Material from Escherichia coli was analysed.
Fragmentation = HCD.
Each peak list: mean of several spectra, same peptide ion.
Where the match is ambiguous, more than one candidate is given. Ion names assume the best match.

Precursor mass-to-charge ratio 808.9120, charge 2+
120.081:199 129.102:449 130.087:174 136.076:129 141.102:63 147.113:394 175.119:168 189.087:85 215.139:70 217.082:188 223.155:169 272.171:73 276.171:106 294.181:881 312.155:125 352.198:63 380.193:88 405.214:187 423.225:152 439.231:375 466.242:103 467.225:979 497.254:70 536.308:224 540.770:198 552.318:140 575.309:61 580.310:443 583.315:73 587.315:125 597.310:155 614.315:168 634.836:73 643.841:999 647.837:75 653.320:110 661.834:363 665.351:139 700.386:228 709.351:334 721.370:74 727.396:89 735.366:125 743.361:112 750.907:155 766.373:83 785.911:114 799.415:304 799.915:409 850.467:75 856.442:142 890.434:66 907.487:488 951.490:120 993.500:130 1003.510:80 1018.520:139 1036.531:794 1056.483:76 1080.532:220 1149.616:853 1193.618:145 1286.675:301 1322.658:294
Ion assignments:
mz,ion
147.113,y1 +K
294.181,y2 +F
423.225,y3 +E
536.308,y4 +L
665.351,y5 +E
217.082,b2 +DT
467.225,b4 +LH
580.310,b5 +L
709.351,b6 +E
766.373,b7 +G
129.102,y1-H2O
130.087,y1-NH3
276.171,y2-H2O
405.214,y3-H2O
312.155,b3-H2O
653.320,b11-H2O++
189.087,a2
439.231,a4
552.318,a5
799.915,prec-H2O++
352.198,int TLH
380.193,int HLE
120.081,imm. F
Assignment: DTLHLEGK(+58.01)ELEFK (very high, 99%)
Monoisotopic mass: 1615.8094 Da; Source protein: Small ribosomal subunit protein bS1 (rpsA, P0AG67); Position in protein: 143-155; Organism: Escherichia coli; Order not fixed by the main ion series: D1-T2, L3-H4